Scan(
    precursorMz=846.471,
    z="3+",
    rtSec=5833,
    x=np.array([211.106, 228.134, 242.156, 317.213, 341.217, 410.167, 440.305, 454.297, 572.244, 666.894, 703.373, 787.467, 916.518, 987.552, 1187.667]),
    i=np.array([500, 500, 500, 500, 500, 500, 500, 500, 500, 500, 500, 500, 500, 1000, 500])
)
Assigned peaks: 317.213 y3 +VAK, 787.467 y7, 916.518 y8 +E, 987.552 y9 +A, 1187.667 y11 +SI, 228.134 b2 +VQ, 341.217 b3 +L, 454.297 b4 +L, 211.106 b2-NH3
Matches:
#1 VQLLVIPTDEELSIAEQTLQVAK, 0.90
Calculated monoisotopic mass: 2536.4000 Da | From protein: Probable acetate kinase (CHLRE_17g709850v5, A0A2K3CPG8) | Location: 384-406 | Measured neutral mass: 2536.391 Da

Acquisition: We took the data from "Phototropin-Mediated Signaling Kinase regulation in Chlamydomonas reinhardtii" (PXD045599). Sample origin: Chlamydomonas reinhardtii. Proteins were subjected to digestion with trypsin. MS/MS acquired on TripleTOF 5600.